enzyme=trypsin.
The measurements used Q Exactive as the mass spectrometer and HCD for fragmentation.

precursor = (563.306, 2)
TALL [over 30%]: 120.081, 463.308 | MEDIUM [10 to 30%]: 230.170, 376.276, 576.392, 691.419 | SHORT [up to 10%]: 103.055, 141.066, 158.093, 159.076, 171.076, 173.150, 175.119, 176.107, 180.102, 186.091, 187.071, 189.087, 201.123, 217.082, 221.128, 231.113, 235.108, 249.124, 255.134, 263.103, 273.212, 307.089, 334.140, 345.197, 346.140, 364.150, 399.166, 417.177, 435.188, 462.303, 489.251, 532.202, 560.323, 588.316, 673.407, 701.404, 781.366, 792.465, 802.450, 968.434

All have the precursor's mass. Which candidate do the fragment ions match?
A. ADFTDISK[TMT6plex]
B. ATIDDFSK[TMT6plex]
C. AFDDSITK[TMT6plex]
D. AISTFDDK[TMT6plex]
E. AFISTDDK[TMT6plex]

A. Count of matched b and y ions: 8 for A, 2 for B, 3 for C, 1 for D and 1 for E.

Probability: 99%
Fragment ions:
* 120.081 = F immonium
* 463.308 = y2+
* 376.276 = y1+
* 691.419 = y4+
* 576.392 = y3+
* 230.170 = tag ion
* 792.465 = y5+
* 346.140 = int(DFT-H2O)
* 187.071 = b2+
* 231.113 = int(FT-H2O)
* 235.108 = int(DF-CO)
* 221.128 = int(FT-CO)
* 217.082 = int(TD)
* 249.124 = int(FT)
* 364.150 = int(DFT)
* 159.076 = a2+
* 201.123 = int(IS)
* 334.140 = b3+
* 263.103 = int(DF)
* 435.188 = b4+
* 673.407 = y4-H2O+
* 417.177 = b4-H2O+
* 189.087 = int(TD-CO)
* 532.202 = b5-H2O+